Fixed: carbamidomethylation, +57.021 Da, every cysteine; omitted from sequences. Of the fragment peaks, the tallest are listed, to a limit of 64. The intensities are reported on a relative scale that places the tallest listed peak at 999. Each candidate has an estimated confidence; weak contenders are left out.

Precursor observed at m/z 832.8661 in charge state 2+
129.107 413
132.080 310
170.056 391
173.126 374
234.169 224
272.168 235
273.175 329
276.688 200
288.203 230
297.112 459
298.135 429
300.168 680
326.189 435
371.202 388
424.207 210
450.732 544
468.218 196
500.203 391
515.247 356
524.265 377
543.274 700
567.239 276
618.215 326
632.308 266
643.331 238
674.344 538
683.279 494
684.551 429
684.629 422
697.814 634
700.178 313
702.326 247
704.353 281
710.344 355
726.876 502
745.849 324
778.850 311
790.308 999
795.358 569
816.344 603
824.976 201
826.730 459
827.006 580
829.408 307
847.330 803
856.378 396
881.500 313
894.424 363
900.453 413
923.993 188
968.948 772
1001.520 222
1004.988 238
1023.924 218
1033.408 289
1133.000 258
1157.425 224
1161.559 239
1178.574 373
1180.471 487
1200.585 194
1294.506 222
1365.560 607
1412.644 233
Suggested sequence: WLANFWGCDDQPR
Confidence: 99%
PTMs: only the fixed ones | Elemental formula: C75H101N21O21S | Monoisotopic mass: 1663.7202 Da | Mass error: -1.5 ppm | Share of listed intensity explained: 24% | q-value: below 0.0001 | Protein: Alanine--glyoxylate aminotransferase (AGXT, P21549) | Protein positions: 246-258 | Organism: Homo sapiens
Fragment annotation:
y2+: 272.168
b2+: 300.168
b3+: 371.202
b4-NH3+: 468.218
y4+: 515.247
b5+: 632.308
y11++: 683.279
y6+: 790.308
y7+: 847.330
y8+: 1033.408
y9+: 1180.471
y10+: 1294.506
y11+: 1365.560

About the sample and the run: Derived from Homo sapiens. Experimental condition: strain: HepaRG; material: differentiated HepaRG cells; genotype: vector control. Enzymatic digestion was performed using trypsin. Which instrument? 6550 iFunnel Q-TOF LC/MS.